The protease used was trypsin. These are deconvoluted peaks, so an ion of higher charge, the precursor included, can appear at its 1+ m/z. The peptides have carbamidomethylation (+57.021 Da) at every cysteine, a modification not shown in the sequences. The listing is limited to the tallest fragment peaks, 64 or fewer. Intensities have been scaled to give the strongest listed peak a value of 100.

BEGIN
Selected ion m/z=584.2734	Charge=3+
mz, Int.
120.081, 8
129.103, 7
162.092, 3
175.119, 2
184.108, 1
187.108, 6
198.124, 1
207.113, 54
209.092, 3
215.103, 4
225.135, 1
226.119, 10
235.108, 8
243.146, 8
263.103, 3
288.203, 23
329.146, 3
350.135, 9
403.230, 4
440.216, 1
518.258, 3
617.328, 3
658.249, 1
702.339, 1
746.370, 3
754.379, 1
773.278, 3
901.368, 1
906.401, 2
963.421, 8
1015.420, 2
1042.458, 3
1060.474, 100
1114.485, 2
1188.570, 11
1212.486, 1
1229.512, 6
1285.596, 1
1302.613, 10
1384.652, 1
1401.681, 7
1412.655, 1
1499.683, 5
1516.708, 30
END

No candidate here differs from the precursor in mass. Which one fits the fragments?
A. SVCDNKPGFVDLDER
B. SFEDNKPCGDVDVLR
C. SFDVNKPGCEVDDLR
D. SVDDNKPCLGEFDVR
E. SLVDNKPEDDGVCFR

Result: C, SFDVNKPGCEVDDLR.

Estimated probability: 99%
What each peak is: 175.119 [y1]; 288.203 [y2]; 403.230 [y3]; 518.258 [y4]; 617.328 [y5]; 746.370 [y6]; 906.401 [y7]; 963.421 [y8]; 1060.474 [y9]; 1188.570 [y10]; 1302.613 [y11]; 1401.681 [y12]; 1516.708 [y13]; 235.108 [b2]; 350.135 [b3]; 1042.458 [y9-H2O]; 1285.596 [y11-NH3]; 1384.652 [y12-NH3]; 1499.683 [y13-NH3]; 207.113 [a2]; 187.108 [int. DV-CO]; 215.103 [int. DV]; 243.146 [int. NK]; 263.103 [int. FD]; 329.146 [int. DVN]; 658.249 [int. PGCEVD]; 120.081 [immonium F]